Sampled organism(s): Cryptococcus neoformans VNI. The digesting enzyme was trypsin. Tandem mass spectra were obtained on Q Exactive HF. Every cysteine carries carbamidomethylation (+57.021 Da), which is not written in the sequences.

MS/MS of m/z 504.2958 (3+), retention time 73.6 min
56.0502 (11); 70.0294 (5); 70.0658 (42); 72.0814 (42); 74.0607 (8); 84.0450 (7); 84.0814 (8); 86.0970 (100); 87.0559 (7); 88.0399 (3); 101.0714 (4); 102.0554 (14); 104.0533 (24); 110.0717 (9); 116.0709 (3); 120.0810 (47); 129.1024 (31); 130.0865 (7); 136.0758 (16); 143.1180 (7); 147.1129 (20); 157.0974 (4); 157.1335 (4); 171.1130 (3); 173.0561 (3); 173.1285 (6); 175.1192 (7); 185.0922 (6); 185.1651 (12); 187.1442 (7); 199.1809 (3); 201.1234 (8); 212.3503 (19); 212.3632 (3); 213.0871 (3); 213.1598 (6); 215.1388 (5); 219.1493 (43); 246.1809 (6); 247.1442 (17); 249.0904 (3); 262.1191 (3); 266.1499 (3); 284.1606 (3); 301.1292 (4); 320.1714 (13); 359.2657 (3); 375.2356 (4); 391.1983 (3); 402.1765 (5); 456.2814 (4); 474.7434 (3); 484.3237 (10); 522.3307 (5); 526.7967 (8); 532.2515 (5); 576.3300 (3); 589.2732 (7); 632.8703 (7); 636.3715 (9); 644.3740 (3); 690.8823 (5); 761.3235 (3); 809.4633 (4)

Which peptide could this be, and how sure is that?
FVLVKDPNNPLVR [99%]

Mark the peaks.
ion	m/z
imm P	70.0658
imm V	72.0814
imm K-NH3	84.0814
imm L/I	86.0970
imm N	87.0559
imm D	88.0399
imm F	120.0810
y1	175.1192
internal DP-CO	185.0922
internal VL-CO	185.1651
internal DP	213.0871
internal VL	213.1598
a2	219.1493
b2	247.1442
internal LVKD	456.2814
y4	484.3237
y9 2+	526.7967
y10 2+	576.3300
y11 2+	632.8703
y7	809.4633

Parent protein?
Eukaryotic translation initiation factor 3 subunit D (CNAG_03641, J9VIB2), residues 512 to 524.

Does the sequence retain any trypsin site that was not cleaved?
The chain stayed uncut after K5, which makes 1.

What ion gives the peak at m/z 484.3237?
m/z 484.3237 is assigned as y4, that is, the last 4 residues (PLVR), charge 1+.